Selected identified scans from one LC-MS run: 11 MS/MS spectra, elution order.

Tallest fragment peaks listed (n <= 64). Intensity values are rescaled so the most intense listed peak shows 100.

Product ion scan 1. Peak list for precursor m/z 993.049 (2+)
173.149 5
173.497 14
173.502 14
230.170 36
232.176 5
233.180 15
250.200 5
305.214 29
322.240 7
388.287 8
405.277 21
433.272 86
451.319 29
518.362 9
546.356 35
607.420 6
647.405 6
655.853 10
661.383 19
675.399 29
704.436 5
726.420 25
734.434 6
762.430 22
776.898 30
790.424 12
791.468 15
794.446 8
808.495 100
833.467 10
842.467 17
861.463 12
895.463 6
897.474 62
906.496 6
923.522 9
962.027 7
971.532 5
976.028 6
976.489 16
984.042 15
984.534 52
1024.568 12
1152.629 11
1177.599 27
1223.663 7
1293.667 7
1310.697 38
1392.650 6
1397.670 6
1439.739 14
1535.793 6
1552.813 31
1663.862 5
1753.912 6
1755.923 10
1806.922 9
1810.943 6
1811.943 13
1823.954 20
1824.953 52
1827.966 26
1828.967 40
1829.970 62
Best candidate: (tmtpro)-QLESAQTDSNRK(tmtpro)
Confidence in the match: 0.99
Could also be: n/a
Formula: C70[13C]14H143N21[15N]4O29
Theoretical neutral mass: 1984.0835 Da
Protein: Kinesin heavy chain isoform 5C (Kif5c, P56536)
Order taken from the database: S9-N10
Fragment annotation:
  451.319 y1
  607.420 y2
  808.495 y4
  923.522 y5
  1024.568 y6
  1152.629 y7
  1223.663 y8
  1310.697 y9
  655.853 y9++
  1439.739 y10
  1552.813 y11
  433.272 b1
  546.356 b2
  675.399 b3
  762.430 b4
  833.467 b5
  1177.599 b8
  704.436 y3-NH3
  791.468 y4-NH3
  906.496 y5-NH3
  1293.667 y9-NH3
  1535.793 y11-NH3
  405.277 a1
  518.362 a2
  647.405 a3
  734.434 a4
  984.042 prec-H2O++
  984.534 prec-NH3++
  305.214 whole tag

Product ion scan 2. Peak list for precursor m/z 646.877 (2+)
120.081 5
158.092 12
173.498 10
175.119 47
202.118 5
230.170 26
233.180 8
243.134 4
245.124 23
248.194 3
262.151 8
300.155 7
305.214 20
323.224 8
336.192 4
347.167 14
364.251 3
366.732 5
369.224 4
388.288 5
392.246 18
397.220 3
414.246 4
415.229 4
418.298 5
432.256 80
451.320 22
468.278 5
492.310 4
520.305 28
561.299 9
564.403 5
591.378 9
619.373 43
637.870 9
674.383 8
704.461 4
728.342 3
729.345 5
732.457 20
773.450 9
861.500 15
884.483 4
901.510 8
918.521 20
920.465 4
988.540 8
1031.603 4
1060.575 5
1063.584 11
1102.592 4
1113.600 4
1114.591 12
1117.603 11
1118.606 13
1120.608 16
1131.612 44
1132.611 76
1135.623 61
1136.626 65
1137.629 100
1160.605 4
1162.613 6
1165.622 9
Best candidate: (tmtpro)-SQVIEGISR
Confidence in the match: 0.99
Could also be: n/a
Formula: C49[13C]7H98N14[15N]2O18
Theoretical neutral mass: 1291.7421 Da
Protein: Phosphofurin acidic cluster sorting protein 1 (Pacs1, O88588)
Order taken from the database: none
Fragment annotation:
  175.119 y1
  262.151 y2
  432.256 y4
  561.299 y5
  674.383 y6
  773.450 y7
  901.510 y8
  392.246 b1
  520.305 b2
  619.373 b3
  732.457 b4
  861.500 b5
  918.521 b6
  1031.603 b7
  158.092 y1-NH3
  245.124 y2-NH3
  414.246 y4-H2O
  415.229 y4-NH3
  884.483 y8-NH3
  364.251 a1
  492.310 a2
  591.378 a3
  704.461 a4
  637.870 prec-H2O++
  300.155 int. IEG
  305.214 whole tag

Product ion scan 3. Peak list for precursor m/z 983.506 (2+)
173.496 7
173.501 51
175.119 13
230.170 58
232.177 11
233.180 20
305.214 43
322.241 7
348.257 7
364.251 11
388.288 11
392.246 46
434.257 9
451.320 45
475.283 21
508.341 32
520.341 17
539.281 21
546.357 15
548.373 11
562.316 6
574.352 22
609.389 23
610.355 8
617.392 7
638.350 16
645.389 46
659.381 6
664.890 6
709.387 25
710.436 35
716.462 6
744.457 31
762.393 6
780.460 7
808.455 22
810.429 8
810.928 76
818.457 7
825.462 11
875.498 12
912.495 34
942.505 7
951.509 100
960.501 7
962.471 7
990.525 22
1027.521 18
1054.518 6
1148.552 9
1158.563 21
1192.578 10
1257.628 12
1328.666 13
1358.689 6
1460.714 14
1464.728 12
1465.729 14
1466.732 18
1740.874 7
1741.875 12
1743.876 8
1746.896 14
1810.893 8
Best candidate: (tmtpro)-SM(ox)VAVMDSDTTGK(tmtpro)
Confidence in the match: 0.99
Could also be: n/a
Formula: C69[13C]14H142N16[15N]4O29S2
Theoretical neutral mass: 1965.0044 Da
Order taken from the database: none
Fragment annotation:
  451.320 y1
  508.341 y2
  609.389 y3
  710.436 y4
  825.462 y5
  912.495 y6
  1027.521 y7
  1158.563 y8
  1257.628 y9
  1328.666 y10
  392.246 b1
  539.281 b2
  638.350 b3
  709.387 b4
  808.455 b5
  1054.518 b7
  475.283 b2-CH4SO
  574.352 b3-CH4SO
  645.389 b4-CH4SO
  744.457 b5-CH4SO
  875.498 b6-CH4SO
  990.525 b7-CH4SO
  1192.578 b9-CH4SO
  364.251 a1
  610.355 a3
  780.460 a5
  951.509 prec-CH4SO++
  305.214 whole tag

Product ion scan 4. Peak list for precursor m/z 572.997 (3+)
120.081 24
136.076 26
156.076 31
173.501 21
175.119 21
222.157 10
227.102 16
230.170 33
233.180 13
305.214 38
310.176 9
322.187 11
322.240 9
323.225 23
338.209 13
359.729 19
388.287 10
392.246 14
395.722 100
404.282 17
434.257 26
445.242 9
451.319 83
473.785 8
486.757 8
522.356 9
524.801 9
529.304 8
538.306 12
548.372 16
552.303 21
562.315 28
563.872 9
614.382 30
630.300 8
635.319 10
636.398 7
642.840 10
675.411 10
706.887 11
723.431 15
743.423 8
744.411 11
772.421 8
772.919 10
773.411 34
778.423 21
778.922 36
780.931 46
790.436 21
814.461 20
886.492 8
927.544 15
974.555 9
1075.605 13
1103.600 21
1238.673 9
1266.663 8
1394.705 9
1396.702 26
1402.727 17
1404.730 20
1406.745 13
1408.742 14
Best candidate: (tmtpro)-VRDDIAEYK(tmtpro)
Confidence in the match: 0.99
Could also be: n/a
Formula: C64[13C]14H127N15[15N]4O23
Theoretical neutral mass: 1715.9703 Da
Protein: Bystin (Bysl, Q80WL2)
Order taken from the database: R2-D3
Fragment annotation:
  451.319 y1
  614.382 y2
  743.423 y3
  814.461 y4
  927.544 y5
  404.282 b1
  675.411 b3
  338.209 b3++
  790.436 b4
  395.722 b4++
  974.555 b6
  1103.600 b7
  552.303 b7++
  1266.663 b8
  772.421 b4-H2O
  773.411 b4-NH3
  886.492 b5-NH3
  1075.605 a7
  1238.673 a8
  136.076 imm(Y)
  305.214 whole tag

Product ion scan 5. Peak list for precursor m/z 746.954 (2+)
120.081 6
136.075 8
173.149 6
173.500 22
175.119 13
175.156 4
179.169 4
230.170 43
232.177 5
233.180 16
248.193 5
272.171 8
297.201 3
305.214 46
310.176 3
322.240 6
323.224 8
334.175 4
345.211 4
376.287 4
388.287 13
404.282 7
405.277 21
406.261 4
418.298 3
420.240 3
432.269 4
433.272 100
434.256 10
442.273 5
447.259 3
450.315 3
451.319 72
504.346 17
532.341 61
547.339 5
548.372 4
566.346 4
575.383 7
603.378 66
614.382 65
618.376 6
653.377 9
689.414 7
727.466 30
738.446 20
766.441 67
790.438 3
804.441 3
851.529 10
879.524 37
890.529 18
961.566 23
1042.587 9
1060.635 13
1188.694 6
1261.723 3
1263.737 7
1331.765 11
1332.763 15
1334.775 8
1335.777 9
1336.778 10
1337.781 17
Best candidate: (tmtpro)-QVAYIYK(tmtpro)
Confidence in the match: 0.99
Could also be: n/a
Formula: C59[13C]14H115N11[15N]4O17
Theoretical neutral mass: 1491.8946 Da
Protein: Adenylyl cyclase-associated protein 1 (Cap1, Q08163)
Order taken from the database: none
Fragment annotation:
  451.319 y1
  614.382 y2
  727.466 y3
  890.529 y4
  961.566 y5
  1060.635 y6
  433.272 b1
  532.341 b2
  603.378 b3
  766.441 b4
  879.524 b5
  1042.587 b6
  405.277 a1
  504.346 a2
  575.383 a3
  851.529 a5
  738.446 prec-NH3++
  334.175 int. VAY
  447.259 int. VAYI
  136.075 imm(Y)
  305.214 whole tag

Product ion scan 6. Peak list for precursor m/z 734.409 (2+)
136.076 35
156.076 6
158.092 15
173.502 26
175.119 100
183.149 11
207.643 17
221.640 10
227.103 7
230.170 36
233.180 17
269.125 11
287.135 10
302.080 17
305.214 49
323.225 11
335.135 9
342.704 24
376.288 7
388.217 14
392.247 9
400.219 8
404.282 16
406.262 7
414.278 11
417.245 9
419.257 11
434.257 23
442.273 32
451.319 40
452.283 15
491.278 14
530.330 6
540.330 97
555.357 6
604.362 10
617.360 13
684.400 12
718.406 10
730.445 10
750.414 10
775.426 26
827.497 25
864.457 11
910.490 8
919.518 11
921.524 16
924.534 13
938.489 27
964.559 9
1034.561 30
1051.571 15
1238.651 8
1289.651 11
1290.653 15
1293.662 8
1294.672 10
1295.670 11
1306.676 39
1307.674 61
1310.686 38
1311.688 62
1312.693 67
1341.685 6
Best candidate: (tmtpro)-EGLNGYLIER
Confidence in the match: 0.99
Could also be: n/a
Formula: C59[13C]7H107N15[15N]2O20
Theoretical neutral mass: 1466.8054 Da
Protein: NACHT and WD repeat domain containing 2 (Nwd2, A0A0G2JZT1)
Order taken from the database: I8-E9
Fragment annotation:
  175.119 y1
  417.245 y3
  530.330 y4
  750.414 y6
  864.457 y7
  1034.561 y9
  434.257 b1
  491.278 b2
  604.362 b3
  718.406 b4
  775.426 b5
  938.489 b6
  1051.571 b7
  158.092 y1-NH3
  287.135 y2-NH3
  400.219 y3-NH3
  406.262 a1
  910.490 a6
  335.135 int. NGY
  136.076 imm(Y)
  305.214 whole tag

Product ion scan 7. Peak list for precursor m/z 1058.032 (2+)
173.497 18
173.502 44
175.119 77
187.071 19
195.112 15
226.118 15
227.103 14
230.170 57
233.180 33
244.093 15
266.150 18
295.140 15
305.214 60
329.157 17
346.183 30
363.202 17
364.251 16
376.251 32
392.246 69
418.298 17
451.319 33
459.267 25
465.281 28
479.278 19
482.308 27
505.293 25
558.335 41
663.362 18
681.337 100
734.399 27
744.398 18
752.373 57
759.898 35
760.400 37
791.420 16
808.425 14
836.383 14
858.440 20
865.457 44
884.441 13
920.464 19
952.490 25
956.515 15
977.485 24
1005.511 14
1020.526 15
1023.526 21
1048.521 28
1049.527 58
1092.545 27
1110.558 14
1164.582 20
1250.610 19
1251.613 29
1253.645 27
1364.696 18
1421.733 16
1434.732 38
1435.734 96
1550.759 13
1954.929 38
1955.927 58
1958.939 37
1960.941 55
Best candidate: (tmtpro)-SSSDALSASFNGEVLGNR
Confidence in the match: 0.99
Could also be: n/a
Formula: C82[13C]7H144N24[15N]2O33
Theoretical neutral mass: 2114.0565 Da
Protein: Rho GTPase activating protein 32 (Arhgap32, A0ABK0LN08)
Order taken from the database: S3-D4, G12-E13, G16-N17
Fragment annotation:
  175.119 y1
  346.183 y3
  459.267 y4
  558.335 y5
  744.398 y7
  858.440 y8
  1005.511 y9
  1092.545 y10
  1250.610 y12
  1434.732 y14
  392.246 b1
  479.278 b2
  681.337 b4
  752.373 b5
  865.457 b6
  952.490 b7
  1023.526 b8
  1110.558 b9
  329.157 y3-NH3
  364.251 a1
  1049.527 prec-NH3++
  305.214 whole tag
  1251.613 y12 isotope

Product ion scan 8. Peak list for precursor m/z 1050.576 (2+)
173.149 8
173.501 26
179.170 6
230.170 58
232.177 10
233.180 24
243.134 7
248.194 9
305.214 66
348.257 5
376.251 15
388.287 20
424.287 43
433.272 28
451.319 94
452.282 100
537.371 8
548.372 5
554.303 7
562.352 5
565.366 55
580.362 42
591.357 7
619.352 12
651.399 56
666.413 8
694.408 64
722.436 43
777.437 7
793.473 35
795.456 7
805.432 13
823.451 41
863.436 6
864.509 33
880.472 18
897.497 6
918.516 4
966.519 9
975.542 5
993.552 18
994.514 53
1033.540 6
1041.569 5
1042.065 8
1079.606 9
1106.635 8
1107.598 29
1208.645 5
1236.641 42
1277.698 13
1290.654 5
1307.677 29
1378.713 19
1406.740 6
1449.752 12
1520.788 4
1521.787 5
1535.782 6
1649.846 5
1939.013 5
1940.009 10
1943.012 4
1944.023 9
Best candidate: (tmtpro)-FLEEGNLEAAAAEK(tmtpro)
Confidence in the match: 0.99
Could also be: n/a
Formula: C81[13C]14H152N18[15N]4O30
Theoretical neutral mass: 2099.1396 Da
Protein: Oxysterol-binding protein (Osbpl6, A6HMH4)
Order taken from the database: none
Fragment annotation:
  451.319 y1
  580.362 y2
  651.399 y3
  722.436 y4
  793.473 y5
  864.509 y6
  993.552 y7
  1106.635 y8
  1277.698 y10
  1406.740 y11
  1535.782 y12
  452.282 b1
  565.366 b2
  694.408 b3
  823.451 b4
  880.472 b5
  994.514 b6
  1107.598 b7
  1236.641 b8
  1307.677 b9
  1378.713 b10
  1449.752 b11
  1520.788 b12
  562.352 y2-H2O
  975.542 y7-H2O
  805.432 b4-H2O
  1290.654 b9-NH3
  424.287 a1
  537.371 a2
  666.413 a3
  795.456 a4
  966.519 a6
  1079.606 a7
  1208.645 a8
  1041.569 prec-H2O++
  1042.065 prec-NH3++
  243.134 int. LE
  305.214 whole tag
  1521.787 b12 isotope

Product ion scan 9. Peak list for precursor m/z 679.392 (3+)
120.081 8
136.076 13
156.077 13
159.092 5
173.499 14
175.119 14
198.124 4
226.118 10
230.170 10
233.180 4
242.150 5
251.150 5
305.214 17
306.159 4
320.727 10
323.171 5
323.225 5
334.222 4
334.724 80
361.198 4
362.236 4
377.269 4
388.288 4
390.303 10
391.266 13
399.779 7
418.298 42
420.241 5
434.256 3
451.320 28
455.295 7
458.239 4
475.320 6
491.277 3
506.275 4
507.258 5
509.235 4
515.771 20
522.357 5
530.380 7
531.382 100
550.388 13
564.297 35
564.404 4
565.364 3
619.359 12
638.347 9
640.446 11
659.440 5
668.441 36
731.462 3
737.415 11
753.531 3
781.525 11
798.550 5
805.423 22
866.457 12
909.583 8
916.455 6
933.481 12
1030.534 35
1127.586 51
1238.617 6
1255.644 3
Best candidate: (tmtpro)-ILHLQPPQGELTVMR
Confidence in the match: 0.99
Could also be: n/a
Formula: C85[13C]7H155N23[15N]2O24S
Theoretical neutral mass: 2035.1573 Da
Protein: AP-4 complex subunit mu-1 (Ap4m1, Q2PWT8)
Order taken from the database: G9-E10, T12-V13
Fragment annotation:
  175.119 y1
  306.159 y2
  506.275 y4
  619.359 y5
  805.423 y7
  933.481 y8
  1030.534 y9
  515.771 y9++
  1127.586 y10
  564.297 y10++
  1255.644 y11
  418.298 b1
  531.382 b2
  668.441 b3
  334.724 b3++
  781.525 b4
  391.266 b4++
  909.583 b5
  455.295 b5++
  916.455 y8-NH3
  458.239 y8-H2O++
  507.258 y9-NH3++
  1238.617 y11-NH3
  390.303 a1
  640.446 a3
  753.531 a4
  198.124 int. QP-CO
  226.118 int. QP
  242.150 int. LQ
  251.150 int. LH
  323.171 int. QPP
  509.235 int. PPQGE
  305.214 whole tag

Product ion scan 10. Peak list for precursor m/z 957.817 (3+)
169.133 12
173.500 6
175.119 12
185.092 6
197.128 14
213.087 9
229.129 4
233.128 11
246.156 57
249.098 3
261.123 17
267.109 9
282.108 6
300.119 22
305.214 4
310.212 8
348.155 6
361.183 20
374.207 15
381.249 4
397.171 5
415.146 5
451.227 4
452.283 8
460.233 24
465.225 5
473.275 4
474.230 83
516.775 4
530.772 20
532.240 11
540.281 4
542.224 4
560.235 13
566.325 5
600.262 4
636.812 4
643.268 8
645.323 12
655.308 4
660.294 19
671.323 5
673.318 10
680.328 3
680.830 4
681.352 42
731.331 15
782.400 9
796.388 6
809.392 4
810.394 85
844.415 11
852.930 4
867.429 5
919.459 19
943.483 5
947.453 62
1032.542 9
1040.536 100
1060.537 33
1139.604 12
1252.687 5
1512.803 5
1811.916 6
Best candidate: (tmtpro)-FNDEHIPDSPYLVPVIAPSDDAR
Confidence in the match: 0.99
Could also be: n/a
Formula: C123[13C]7H196N30[15N]2O41
Theoretical neutral mass: 2870.4411 Da
Protein: Filamin B (Flnb, A0A0G2JXT8)
Order taken from the database: P7-D8, P10-Y11, P18-D20
Fragment annotation:
  175.119 y1
  246.156 y2
  361.183 y3
  660.294 y6
  731.331 y7
  844.415 y8
  943.483 y9
  1040.536 y10
  1139.604 y11
  1252.687 y12
  1512.803 y14
  1811.916 y17
  452.283 b1
  566.325 b2
  681.352 b3
  810.394 b4
  947.453 b5
  474.230 b5++
  1060.537 b6
  530.772 b6++
  636.812 b8++
  680.328 b9++
  229.129 y2-NH3
  643.268 y6-NH3
  465.225 b5-H2O++
  671.323 b9-H2O++
  782.400 a4
  919.459 a5
  1032.542 a6
  169.133 int. VP-CO
  185.092 int. SP
  197.128 int. VP
  213.087 int. PD
  233.128 int. PY-CO
  249.098 int. EH-H2O
  261.123 int. PY
  267.109 int. EH
  282.108 int. PDS-H2O
  300.119 int. PDS
  310.212 int. LVP
  348.155 int. SPY
  374.207 int. PYL
  381.249 int. PVIA
  397.171 int. PDSP
  415.146 int. PSDD
  473.275 int. PYLV
  560.235 int. PDSPY
  673.318 int. PDSPYL
  305.214 whole tag
  680.830 b9++ isotope

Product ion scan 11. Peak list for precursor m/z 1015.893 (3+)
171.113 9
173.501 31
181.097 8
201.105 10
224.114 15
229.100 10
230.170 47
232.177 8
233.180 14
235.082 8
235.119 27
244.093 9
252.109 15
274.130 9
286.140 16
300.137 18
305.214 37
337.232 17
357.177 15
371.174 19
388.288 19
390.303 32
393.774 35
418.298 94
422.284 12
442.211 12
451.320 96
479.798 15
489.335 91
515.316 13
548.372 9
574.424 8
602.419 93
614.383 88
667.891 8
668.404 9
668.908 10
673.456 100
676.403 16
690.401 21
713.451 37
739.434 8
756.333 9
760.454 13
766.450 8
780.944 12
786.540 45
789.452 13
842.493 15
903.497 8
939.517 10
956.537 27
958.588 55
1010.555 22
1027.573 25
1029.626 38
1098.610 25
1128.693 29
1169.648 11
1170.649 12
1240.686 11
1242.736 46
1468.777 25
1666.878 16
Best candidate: (tmtpro)-LAIALGDAVNHPTPMAAAANEVYK(tmtpro)
Confidence in the match: 0.99
Could also be: n/a
Formula: C124[13C]14H223N31[15N]4O39S
Theoretical neutral mass: 3044.6614 Da
Protein: Cytokine-like nuclear factor N-PAC (Glyr1, Q5RKH0)
Order taken from the database: G6-D7, P12-T13, P14-M15
Fragment annotation:
  451.320 y1
  614.383 y2
  713.451 y3
  842.493 y4
  956.537 y5
  1027.573 y6
  1098.610 y7
  1169.648 y8
  1240.686 y9
  1468.777 y11
  1666.878 y13
  418.298 b1
  489.335 b2
  602.419 b3
  673.456 b4
  786.540 b5
  958.588 b7
  1029.626 b8
  1128.693 b9
  1242.736 b10
  690.401 b11++
  789.452 b13++
  903.497 b15++
  939.517 y5-NH3
  1010.555 y6-NH3
  780.944 b13-NH3++
  390.303 a1
  574.424 a3
  171.113 int. LG
  201.105 int. PM-CO
  224.114 int. NH-CO
  229.100 int. PM
  235.119 int. HP
  244.093 int. NE
  252.109 int. NH
  286.140 int. LGD
  300.137 int. PMA
  357.177 int. ALGD
  371.174 int. PMAA
  442.211 int. PMAAA
  305.214 whole tag
  1170.649 y8 isotope

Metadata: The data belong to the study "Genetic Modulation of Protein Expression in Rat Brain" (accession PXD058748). Origin (species): Rattus norvegicus. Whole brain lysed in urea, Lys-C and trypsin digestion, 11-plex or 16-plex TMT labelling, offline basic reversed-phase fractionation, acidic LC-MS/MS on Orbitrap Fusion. Recorded for this sample: material: whole brain. Digestion was done with trypsin. The peptide ions were fragmented by HCD; the mass spectrometer was Orbitrap Fusion.